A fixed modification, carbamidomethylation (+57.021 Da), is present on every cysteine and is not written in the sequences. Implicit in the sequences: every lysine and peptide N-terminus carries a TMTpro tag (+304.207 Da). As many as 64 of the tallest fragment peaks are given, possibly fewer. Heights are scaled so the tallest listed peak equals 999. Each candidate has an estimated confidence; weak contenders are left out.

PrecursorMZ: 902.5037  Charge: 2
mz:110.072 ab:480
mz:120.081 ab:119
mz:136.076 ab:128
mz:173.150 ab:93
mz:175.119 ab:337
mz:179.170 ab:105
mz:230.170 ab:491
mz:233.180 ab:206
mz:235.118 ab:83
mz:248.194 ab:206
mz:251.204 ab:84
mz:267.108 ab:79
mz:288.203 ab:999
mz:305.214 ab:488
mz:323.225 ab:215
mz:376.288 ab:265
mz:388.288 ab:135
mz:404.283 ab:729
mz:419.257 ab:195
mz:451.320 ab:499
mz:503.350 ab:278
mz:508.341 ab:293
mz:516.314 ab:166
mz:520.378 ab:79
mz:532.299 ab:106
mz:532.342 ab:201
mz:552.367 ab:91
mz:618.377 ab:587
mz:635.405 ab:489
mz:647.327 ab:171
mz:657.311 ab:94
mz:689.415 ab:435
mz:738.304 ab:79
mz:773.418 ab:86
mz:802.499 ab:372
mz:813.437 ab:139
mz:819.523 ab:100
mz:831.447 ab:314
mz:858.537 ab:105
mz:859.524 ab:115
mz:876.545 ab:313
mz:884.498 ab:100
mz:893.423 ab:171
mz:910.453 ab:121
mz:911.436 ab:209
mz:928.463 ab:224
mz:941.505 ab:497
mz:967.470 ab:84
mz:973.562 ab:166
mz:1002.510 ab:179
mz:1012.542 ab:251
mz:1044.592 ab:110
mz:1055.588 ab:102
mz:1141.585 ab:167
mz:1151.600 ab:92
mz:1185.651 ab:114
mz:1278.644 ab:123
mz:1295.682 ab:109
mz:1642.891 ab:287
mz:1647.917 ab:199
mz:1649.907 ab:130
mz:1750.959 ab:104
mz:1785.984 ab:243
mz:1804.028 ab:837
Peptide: VVDALGNAIDGK + an aluminium ion in place of three protons (+23.958 Da) (site open)
Probability correct: 0.90
Next best: none
Neutral mass: 1802.993 Da
Fragment annotation: 404.283 b1; 618.377 b3; 451.320 y1; 305.214 cleaved tag; 689.415 b4; 802.499 b5; 831.447 y5; 508.341 y2; 503.350 b2; 376.288 a1; 928.463 y6-NH3; 1002.510 y7; 647.327 y3; 973.562 b7; 813.437 y5-H2O; 859.524 b6; 1044.592 b8

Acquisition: Taxonomy: Python bivittatus. Sample details: material: heart ventricle tissue; mixed: pooled feeding timepoints (TMT multiplex). The protease used was trypsin. Measured on Q Exactive HF-X. Multiply charged fragments may be listed at their singly charged m/z, since the data were charge-deconvoluted.